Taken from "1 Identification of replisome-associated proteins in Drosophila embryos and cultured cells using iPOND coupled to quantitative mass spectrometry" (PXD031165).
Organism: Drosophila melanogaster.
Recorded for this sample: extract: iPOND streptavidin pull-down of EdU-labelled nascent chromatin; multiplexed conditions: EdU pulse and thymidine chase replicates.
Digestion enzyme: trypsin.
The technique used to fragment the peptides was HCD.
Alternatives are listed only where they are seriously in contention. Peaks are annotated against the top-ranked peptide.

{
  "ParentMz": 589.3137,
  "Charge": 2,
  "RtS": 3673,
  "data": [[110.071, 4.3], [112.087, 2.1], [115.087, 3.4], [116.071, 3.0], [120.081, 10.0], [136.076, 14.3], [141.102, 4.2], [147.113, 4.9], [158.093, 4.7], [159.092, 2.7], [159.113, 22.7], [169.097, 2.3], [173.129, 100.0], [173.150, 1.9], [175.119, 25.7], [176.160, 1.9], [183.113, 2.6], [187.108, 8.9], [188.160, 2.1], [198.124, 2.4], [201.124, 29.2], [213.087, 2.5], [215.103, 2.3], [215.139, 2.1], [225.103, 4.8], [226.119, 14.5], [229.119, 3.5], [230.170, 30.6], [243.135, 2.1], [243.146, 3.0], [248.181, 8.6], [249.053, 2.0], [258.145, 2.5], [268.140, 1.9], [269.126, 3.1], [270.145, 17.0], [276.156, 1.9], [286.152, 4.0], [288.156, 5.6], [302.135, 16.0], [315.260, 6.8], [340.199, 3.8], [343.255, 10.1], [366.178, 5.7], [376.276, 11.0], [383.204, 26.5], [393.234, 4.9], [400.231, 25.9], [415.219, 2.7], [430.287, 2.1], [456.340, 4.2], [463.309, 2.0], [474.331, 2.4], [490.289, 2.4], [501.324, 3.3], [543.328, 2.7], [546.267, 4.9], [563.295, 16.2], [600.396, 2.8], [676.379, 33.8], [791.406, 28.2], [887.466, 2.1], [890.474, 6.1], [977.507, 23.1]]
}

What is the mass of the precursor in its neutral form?
First m/z − 1.00728, then × 2: 1176.613 Da.

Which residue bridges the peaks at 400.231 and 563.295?
The match is tyrosine (Y): gap 163.064, residue mass 163.063.

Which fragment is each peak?
175.119 -> y1 +R | 400.231 -> y3 +PQ | 563.295 -> y4 +Y | 676.379 -> y5 +L | 791.406 -> y6 +D | 890.474 -> y7 +V | 977.507 -> y8 +S | 201.124 -> b2 +SL | 288.156 -> b3 +S | 158.093 -> y1-NH3 | 286.152 -> y2-NH3 | 383.204 -> y3-NH3 | 546.267 -> y4-NH3 | 183.113 -> b2-H2O | 270.145 -> b3-H2O | 173.129 -> a2 | 159.113 -> int(SV-CO) | 169.097 -> int(SV-H2O) | 187.108 -> int(SV) | 198.124 -> int(PQ-CO) | 215.103 -> int(VD) | 226.119 -> int(PQ) | 229.119 -> int(DL) | 302.135 -> int(SVD) | 415.219 -> int(LSVD) | 112.087 -> imm R-NH3 | 136.076 -> imm Y

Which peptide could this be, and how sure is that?
SLSVDLYPQR
Confidence: high

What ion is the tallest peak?
m/z 173.129 is due to a2, that is, the first 2 residues (SL), charge 1+, minus CO.

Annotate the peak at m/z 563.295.
Peak at m/z 563.295, assigned y4: the last 4 residues (YPQR), charge 1+.

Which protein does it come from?
LD36273p (sni, Q9W3H4), residues 182 to 191.